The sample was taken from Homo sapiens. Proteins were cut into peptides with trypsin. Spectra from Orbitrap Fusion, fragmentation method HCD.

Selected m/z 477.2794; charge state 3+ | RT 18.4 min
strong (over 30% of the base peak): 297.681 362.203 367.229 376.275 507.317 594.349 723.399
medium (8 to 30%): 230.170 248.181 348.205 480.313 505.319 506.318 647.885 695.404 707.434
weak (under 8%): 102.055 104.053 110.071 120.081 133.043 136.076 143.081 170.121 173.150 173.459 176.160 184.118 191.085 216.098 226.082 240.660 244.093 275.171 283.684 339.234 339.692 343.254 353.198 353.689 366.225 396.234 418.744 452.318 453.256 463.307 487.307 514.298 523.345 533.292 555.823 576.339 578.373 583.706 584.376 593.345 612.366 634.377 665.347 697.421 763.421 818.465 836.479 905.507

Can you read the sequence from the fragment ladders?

A neutral mass of 1428.816 Da follows from the precursor at m/z 477.2794 with charge 3+.

Series: y; read from: C-terminus; start: water plus a proton (19.018):
y1 376.275: +357.257 = K(+229.16)
y2 507.317: +131.042 = M
y4 707.434: +200.117 = maybe L/I + S, or T + V; order not shown
The last y ion falls 722.39 short of MH+, which corresponds to a stretch that the mass alone does not identify

b ions read from the N-terminal end; the starting point is a proton (1.007):
b1 367.229: +366.222 = H with the terminal +229.16
b2 480.313: +113.084 = L/I
b3 594.349: +114.036 = N
b4 723.399: +129.050 = E
b5 836.479: +113.080 = L/I
Spacing between the final b ion and MH+ minus water: 575.33 = a stretch that the mass alone does not identify

b 836.479 plus y 507.317 differs from the neutral mass plus two protons by 87.03 = S

Matched peptide: [+229.1629]-HINELSMK[+229.1629]. Calculated mass: 1428.816 Da. Telling L from I takes more than these masses.

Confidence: confident
Explained peaks:
| m/z | ion |
|---|---|
| 102.055 | imm E |
| 104.053 | imm M |
| 110.071 | imm H |
| 184.118 | b1++ |
| 216.098 | internal NE-CO |
| 226.082 | internal NE-H2O |
| 230.170 | whole tag |
| 240.660 | b2++ |
| 244.093 | internal NE |
| 297.681 | b3++ |
| 339.234 | a1+ |
| 353.198 | b4-H2O++ |
| 353.689 | b4-NH3++ |
| 362.203 | b4++ |
| 367.229 | b1+ |
| 376.275 | y1+ |
| 418.744 | b5++ |
| 452.318 | a2+ |
| 453.256 | b6-H2O++ |
| 480.313 | b2+ |
| 507.317 | y2+ |
| 576.339 | y3-H2O+ |
| 594.349 | b3+ |
| 695.404 | a4+ |
| 707.434 | y4+ |
| 723.399 | b4+ |
| 818.465 | b5-H2O+ |
| 836.479 | b5+ |
| 905.507 | b6-H2O+ |